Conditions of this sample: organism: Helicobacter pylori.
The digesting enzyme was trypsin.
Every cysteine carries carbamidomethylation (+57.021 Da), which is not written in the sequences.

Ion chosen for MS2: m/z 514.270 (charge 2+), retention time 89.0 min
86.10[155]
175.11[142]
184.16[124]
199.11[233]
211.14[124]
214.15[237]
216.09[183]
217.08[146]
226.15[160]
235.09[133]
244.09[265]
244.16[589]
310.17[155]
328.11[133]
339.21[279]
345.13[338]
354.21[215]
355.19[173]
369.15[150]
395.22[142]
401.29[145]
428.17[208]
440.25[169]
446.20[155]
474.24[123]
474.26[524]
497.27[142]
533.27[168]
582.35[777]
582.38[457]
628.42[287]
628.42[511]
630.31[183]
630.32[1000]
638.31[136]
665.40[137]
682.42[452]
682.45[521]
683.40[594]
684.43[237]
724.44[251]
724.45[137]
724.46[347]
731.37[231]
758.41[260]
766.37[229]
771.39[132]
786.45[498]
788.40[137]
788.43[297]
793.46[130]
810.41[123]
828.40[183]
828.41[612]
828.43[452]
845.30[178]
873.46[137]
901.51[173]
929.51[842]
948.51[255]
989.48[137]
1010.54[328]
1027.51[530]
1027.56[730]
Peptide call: TN[+0.9840]QTPIQPK (98%)
Modifications: deamidation on N2 | Precursor neutral mass: 1026.525 Da | Residues the ladder does not order: T1-N2, P5-Q7, P8-K9
Explained peaks: b2+ 217.08, y2-H2O+ 226.15, y2+ 244.16, b3-NH3+ 328.11, b3+ 345.13, y3-H2O+ 354.21, b4-H2O+ 428.17, y5+ 582.35, b6-H2O+ 638.31, y6+ 683.40, b7-H2O+ 766.37